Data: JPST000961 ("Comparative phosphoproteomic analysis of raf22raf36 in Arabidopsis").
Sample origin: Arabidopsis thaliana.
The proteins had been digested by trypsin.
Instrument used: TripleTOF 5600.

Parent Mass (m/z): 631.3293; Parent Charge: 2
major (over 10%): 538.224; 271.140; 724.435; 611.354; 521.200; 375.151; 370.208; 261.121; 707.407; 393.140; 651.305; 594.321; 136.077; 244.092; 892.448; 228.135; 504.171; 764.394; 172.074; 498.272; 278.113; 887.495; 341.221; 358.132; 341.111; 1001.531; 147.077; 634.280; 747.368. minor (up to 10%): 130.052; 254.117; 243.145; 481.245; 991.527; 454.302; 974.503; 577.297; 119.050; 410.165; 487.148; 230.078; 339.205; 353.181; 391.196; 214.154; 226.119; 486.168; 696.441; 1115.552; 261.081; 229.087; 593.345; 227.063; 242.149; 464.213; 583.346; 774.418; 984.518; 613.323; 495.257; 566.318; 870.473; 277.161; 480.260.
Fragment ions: 538.224 y4; 271.140 b3; 724.435 b7; 611.354 b6; 521.200 y4-NH3; 370.208 b4; 261.121 y2; 707.407 b7-NH3; 651.305 y5; 594.321 b6-NH3; 136.077 imm. Y; 244.092 y2-NH3; 892.448 y7; 228.135 int VQ; 764.394 y6; 172.074 b2; 498.272 b5; 278.113 int YN; 887.495 b8; 358.132 y3-NH3; 1001.531 b9; 147.077 y1; 634.280 y5-NH3; 747.368 y6-NH3; 130.052 y1-NH3; 254.117 b3-NH3; 243.145 a3; 481.245 b5-NH3; 991.527 y8; 454.302 int VQLI; 974.503 y8-NH3; 353.181 b4-NH3; 391.196 int IYN; 214.154 int QL-CO; 696.441 a7; 593.345 b6-H2O; 242.149 int QL; 984.518 b9-NH3; 870.473 b8-NH3; 480.260 b5-H2O
Best candidate: NGVVQLIYNNQ 0.99
Modified residues: none; Elemental formula: C55H88N16O18; Bonds covered: 9 of 10; Precursor neutral mass: 1260.644 Da; Peptide ends: one end was not made by the enzyme